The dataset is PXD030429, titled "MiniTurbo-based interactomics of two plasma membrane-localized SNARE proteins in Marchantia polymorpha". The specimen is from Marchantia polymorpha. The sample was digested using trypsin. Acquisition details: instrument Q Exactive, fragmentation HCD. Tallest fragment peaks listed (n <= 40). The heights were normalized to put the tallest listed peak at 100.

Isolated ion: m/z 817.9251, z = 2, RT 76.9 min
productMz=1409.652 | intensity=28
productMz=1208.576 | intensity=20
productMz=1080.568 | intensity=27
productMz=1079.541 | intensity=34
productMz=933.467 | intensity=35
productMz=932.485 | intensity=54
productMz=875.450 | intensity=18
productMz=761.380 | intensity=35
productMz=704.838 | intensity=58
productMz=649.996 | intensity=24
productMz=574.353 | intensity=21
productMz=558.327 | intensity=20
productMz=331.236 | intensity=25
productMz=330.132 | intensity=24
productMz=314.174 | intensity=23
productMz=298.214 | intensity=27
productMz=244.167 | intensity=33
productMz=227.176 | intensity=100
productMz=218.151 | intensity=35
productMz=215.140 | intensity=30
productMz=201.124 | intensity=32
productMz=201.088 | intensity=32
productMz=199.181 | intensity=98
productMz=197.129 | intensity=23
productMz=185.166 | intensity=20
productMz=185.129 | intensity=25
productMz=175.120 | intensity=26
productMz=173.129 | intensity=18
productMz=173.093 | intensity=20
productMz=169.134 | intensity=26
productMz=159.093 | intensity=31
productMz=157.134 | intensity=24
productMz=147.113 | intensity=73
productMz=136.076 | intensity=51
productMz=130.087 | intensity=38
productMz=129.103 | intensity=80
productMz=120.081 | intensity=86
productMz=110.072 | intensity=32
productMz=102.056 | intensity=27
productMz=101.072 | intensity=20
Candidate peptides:
1) ILAEEFGWDKDLAK, 99%
Elemental formula: C76H115N17O23
Calculated mass: 1633.8352 Da
Precursor mass error: +0.3 ppm
Intensity explained: 70%
Bond coverage: 11 of 13
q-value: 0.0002
Taxon: Marchantia polymorpha
Neutral mass: 1633.836 Da
Residues the ladder does not order: W8-D9, K10-D11
Annotated peaks:
147.113 → y(1)
218.151 → y(2)
331.236 → y(3)
574.353 → y(5)
875.450 → y(7)
932.485 → y(8)
1079.541 → y(9)
1208.576 → y(10)
704.838 → y(12)++
761.380 → y(13)++
227.176 → b(2)
298.214 → b(3)
129.103 → y(1)-H2O
130.087 → y(1)-NH3
201.124 → y(2)-NH3
199.181 → a(2)
157.134 → int(LA-CO)
173.093 → int(AE-CO)
185.129 → int(LA)
201.088 → int(AE)
330.132 → int(AEE)
102.056 → Imm-E
120.081 → Imm-F
159.093 → Imm-W